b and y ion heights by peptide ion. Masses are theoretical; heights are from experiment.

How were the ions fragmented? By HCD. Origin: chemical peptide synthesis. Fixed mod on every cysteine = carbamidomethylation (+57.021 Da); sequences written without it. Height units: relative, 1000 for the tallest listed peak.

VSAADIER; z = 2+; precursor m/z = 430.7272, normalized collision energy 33
175.119: 180 "y1"
187.108: 170 "b2"
258.145: 10 "b3"
304.162: 40 "y2"
417.246: 340 "y3"
532.273: 260 "y4"
603.310: 390 "y5"
674.347: 710 "y6"
761.379: 1000 "y7"

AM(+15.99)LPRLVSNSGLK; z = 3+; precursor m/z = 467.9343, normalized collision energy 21
147.113: 18 "y1"
219.080: 193 "b2"
332.164: 53 "b3"
349.705: 35 "b6^2"
399.239: 35 "b7^2"
535.819: 562 "y10^2"
592.362: 1000 "y11^2"
605.325: 105 "y6"
665.879: 140 "y12^2"
698.402: 18 "b6"

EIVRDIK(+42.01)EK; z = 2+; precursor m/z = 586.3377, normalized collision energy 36
147.113: 810 "y1"
243.134: 250 "b2"
276.155: 340 "y2"
446.261: 310 "y3"
465.274: 150 "y7^2"
498.303: 190 "b4"
521.816: 200 "y8^2"
559.345: 180 "y4"
613.330: 840 "b5"
674.372: 140 "y5"
726.414: 500 "b6"
830.473: 70 "y6"
896.520: 1000 "b7"
929.541: 380 "y7"
1025.563: 880 "b8"